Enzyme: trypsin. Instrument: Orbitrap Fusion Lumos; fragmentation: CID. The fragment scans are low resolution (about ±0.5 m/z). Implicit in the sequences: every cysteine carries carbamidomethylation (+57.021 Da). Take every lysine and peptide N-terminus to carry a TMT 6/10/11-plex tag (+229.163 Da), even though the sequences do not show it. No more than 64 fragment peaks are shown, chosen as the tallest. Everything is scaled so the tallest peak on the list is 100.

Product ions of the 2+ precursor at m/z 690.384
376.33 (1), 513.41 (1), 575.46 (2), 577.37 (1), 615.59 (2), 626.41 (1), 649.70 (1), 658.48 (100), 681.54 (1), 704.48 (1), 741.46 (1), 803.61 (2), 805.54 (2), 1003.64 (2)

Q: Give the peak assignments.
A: 376.33: y_1, 575.46: y_3, 803.61: y_5, 577.37: b_3, 658.48: b_4-18

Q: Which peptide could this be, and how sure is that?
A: M(ox)AEVEAQK, probability 99%

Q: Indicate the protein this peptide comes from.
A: Targeting protein for Xklp2 (TPX2, Q9ULW0), residues 678 to 685.

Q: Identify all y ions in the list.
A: y1, y3 and y5.

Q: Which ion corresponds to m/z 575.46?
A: Peak m/z 575.46 -> y_3: the last 3 residues (AQK), charge 1+.

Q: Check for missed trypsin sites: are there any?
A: Zero.